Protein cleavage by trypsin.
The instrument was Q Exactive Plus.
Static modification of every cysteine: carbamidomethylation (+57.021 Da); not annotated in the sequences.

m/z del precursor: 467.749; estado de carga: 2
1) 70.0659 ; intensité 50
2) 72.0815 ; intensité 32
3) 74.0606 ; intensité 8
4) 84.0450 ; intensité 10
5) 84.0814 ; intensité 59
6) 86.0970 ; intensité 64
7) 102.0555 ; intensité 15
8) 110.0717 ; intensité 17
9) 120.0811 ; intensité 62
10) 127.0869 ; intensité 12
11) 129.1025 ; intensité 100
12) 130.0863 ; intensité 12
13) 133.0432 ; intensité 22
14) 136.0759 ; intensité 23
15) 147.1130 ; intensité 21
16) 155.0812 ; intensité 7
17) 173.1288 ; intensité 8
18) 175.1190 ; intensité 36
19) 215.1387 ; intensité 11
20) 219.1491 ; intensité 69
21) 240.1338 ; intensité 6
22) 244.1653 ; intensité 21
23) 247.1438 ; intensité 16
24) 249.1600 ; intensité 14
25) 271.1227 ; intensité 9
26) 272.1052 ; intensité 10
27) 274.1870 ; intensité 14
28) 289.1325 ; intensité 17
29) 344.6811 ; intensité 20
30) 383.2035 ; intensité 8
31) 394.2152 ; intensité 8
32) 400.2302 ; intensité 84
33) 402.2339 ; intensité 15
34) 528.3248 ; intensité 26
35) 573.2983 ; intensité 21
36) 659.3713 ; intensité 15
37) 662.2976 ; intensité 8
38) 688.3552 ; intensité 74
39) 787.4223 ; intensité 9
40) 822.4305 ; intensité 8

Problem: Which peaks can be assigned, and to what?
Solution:
ion	m/z
y1	175.1190
y4	400.2302
y5	528.3248
y6	688.3552
y6++	344.6811
y7	787.4223
y7++	394.2152
b2	247.1438
y4-NH3	383.2035
a2	219.1491
internal-PG-CO	127.0869
internal-PG	155.0812
internal-CK	289.1325
immonium P	70.0659
immonium V	72.0815
immonium K-NH3	84.0814
immonium F	120.0811
immonium C(cam)	133.0432

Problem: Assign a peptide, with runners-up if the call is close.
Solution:
1. FVCKPGAR: confident

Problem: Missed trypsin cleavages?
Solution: No site was missed.

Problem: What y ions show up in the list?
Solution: y1, y4, y5, y6 and y7.

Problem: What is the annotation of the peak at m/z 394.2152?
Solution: Ion y7++ is the peak at m/z 394.2152: the last 7 residues (VCKPGAR), charge 2+.

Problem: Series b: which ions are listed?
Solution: b2.